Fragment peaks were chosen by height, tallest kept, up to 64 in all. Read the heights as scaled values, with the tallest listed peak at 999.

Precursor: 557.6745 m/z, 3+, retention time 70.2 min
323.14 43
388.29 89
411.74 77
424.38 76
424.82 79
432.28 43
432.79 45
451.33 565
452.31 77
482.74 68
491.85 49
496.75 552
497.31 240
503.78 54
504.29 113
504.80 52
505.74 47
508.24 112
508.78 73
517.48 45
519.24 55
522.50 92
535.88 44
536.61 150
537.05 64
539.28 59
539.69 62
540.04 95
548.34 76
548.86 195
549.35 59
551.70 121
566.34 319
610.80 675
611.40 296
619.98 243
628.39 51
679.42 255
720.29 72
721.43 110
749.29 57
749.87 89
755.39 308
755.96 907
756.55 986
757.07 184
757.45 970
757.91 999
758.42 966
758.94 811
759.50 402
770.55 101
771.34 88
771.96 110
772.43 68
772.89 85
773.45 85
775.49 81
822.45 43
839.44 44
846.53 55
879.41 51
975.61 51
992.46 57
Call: [+304.2071]-RLAFAEIDK[+304.2071]
ID confidence: 99%
Mods: a TMTpro tag on the N-terminus and a TMTpro tag on K9; Molecular formula: C64[13C]14H129N15[15N]4O20; Monoisotopic mass: 1670.0012 Da; Precursor mass error: +0.3 ppm; Share of listed intensity explained: 21%; Cleavages seen: 4 of 8; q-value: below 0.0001; Source protein: Ribosome maturation factor RimP (rimP, A0A291QH75); Location: 140-148; Measured neutral mass: 1670.002 Da
Annotated peaks:
y1: 451.33
y1 M+1: 452.31
b6++: 496.75
y2-H2O: 548.34
p-H2O+++: 551.70
y2: 566.34
b8++: 610.80
b3-NH3: 628.39
y3: 679.42
y5: 879.41
b6: 992.46

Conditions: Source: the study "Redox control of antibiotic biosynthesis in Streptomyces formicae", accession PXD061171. In terms of species, the sample is from Streptomyces formicae. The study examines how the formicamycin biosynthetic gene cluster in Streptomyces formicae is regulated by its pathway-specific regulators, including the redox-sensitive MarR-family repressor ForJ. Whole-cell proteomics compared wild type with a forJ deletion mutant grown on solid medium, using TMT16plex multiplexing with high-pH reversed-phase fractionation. Digest: trypsin. Setup: Orbitrap Eclipse, CID. Expect fragment mass errors of up to 0.5 m/z.